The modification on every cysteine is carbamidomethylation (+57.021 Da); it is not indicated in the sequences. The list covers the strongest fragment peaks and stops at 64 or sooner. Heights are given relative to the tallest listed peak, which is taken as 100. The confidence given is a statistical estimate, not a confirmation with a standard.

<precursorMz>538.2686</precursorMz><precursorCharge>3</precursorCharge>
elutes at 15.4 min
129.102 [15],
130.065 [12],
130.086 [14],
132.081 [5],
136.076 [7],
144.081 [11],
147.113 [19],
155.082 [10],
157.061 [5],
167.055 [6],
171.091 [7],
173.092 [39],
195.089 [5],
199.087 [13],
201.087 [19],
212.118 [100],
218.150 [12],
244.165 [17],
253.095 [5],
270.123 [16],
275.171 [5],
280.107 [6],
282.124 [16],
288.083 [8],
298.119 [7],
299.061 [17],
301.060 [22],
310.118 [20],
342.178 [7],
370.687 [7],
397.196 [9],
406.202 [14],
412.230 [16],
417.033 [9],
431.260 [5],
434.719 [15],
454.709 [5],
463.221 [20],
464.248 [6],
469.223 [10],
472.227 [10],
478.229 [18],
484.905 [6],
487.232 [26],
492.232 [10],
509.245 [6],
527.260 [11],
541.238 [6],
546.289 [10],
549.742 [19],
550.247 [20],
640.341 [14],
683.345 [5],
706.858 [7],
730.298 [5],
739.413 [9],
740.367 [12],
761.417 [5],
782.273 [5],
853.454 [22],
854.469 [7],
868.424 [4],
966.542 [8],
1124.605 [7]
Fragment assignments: 147.113 y1 +K, 218.150 y2 +A, 275.171 y3 +G, 412.230 y4 +H, 527.260 y5 +D, 640.341 y6 +L, 739.413 y7 +V, 853.454 y8 +N, 966.542 y9 +I, 1124.605 y11 +GT, 706.858 y15²⁺, 201.087 b2 +AE, 129.102 y1-H2O, 130.086 y1-NH3, 509.245 y5-H2O, 173.092 a2
Match: AEGGSSGTINVLDHGAK [high]
Formula: C66H109N21O26; Error: -0.8 ppm; Cleavages seen: 11 of 16; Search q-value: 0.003; Observed mass: 1611.784 Da; Stretches of unproven order: A1-E2, G3-S6, G7-T8

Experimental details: Experimental condition: organism: Arabidopsis thaliana; strain: Columbia; material: native 2D gel piece of submerged culture medium; genotype: wild type; medium: B5 liquid medium with 1% sucrose; extract: in-gel Lys-C/trypsin digest. The digestion used trypsin. Data were collected with HCD fragmentation on Q Exactive.